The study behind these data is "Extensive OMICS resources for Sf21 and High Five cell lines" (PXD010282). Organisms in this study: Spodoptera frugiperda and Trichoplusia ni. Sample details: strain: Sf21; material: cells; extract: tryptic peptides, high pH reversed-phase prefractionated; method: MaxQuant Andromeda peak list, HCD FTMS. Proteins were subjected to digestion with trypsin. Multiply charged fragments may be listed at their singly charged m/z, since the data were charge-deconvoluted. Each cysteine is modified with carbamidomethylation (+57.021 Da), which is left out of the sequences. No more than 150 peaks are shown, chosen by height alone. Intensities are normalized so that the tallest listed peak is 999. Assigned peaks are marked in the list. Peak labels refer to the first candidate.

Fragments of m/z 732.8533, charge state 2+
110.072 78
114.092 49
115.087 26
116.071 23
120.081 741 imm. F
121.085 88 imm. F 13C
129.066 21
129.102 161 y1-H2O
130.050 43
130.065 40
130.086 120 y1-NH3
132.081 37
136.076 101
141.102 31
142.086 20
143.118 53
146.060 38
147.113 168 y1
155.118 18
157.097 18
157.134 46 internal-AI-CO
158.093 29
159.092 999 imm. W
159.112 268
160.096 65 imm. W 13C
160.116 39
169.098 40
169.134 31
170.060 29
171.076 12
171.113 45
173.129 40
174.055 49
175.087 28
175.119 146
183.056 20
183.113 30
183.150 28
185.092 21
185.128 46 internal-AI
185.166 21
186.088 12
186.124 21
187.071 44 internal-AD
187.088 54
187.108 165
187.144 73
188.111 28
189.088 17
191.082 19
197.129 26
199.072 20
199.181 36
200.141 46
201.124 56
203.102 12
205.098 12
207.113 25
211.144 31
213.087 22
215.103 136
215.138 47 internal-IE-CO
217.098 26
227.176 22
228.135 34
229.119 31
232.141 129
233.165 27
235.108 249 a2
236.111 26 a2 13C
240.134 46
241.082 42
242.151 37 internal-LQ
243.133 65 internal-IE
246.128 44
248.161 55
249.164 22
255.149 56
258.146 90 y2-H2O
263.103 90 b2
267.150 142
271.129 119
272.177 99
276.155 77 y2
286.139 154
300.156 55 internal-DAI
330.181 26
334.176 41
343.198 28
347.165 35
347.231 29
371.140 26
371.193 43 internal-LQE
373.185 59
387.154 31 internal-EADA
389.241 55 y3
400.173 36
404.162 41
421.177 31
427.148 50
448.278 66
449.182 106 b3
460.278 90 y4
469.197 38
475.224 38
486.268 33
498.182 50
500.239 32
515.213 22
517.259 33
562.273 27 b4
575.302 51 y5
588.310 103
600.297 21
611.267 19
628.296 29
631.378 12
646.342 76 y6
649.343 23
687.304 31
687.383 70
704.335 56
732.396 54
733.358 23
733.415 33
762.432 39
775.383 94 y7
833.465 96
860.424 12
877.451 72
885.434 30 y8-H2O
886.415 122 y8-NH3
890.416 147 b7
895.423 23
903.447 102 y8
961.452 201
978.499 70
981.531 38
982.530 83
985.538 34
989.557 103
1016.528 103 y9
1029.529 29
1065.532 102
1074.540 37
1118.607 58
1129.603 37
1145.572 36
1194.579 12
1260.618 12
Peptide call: DFWLQEADAIEK (confidence 99%)
Formula: C67H97N15O22
Share of listed intensity explained: 43%
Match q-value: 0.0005
Neutral mass: 1463.692 Da
Residues the ladder does not order: D1-F2